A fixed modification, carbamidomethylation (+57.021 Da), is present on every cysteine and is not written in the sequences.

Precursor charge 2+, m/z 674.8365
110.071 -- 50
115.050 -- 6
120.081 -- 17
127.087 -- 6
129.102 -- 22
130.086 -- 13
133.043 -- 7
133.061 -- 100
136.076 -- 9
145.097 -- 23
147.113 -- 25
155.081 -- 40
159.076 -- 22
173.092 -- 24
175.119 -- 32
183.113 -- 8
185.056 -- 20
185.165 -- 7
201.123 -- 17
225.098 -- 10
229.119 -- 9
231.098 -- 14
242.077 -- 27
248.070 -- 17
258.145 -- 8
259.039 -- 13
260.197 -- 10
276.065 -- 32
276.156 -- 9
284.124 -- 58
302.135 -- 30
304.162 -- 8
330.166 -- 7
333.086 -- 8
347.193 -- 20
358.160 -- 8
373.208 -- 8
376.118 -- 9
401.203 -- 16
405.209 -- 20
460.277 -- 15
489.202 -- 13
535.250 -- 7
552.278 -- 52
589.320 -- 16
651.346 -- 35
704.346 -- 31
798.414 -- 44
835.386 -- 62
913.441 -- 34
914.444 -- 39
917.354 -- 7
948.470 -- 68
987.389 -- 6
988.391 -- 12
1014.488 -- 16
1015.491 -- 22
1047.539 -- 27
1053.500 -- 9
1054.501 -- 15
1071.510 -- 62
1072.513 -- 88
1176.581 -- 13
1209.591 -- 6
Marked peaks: y1-H2O = 129.102, y1-NH3 = 130.086, a2 = 145.097, y1 = 147.113, b2-H2O = 155.081, b2 = 173.092, y2-H2O = 258.145, y2 = 276.156, b3-H2O = 284.124, b3 = 302.135, y3-NH3 = 330.166, y3 = 347.193, int. DEL = 358.160, a4 = 373.208, int. MDE = 376.118, b4 = 401.203, y4 = 460.277, int. LMDE = 489.202, y5 = 589.320, y6 = 704.346, y7 = 835.386, y8 = 948.470, y9 = 1047.539, y10 = 1176.581
Top hit: ATEVLMDELAEK (confidence 0.99)
Modified residues: none; Formula: C57H97N13O22S; Calculated monoisotopic mass: 1347.6592 Da; Precursor error: -0.5 ppm; Intensity explained: 38%; Bonds covered: 10 of 11; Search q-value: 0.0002; Precursor neutral mass: 1347.658 Da; Peptide ends: one end was not made by the enzyme; Order not fixed by the main ion series: A1-T2

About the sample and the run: Protease: trypsin. Note that the data were acquired on Orbitrap Exploris 480 with HCD fragmentation.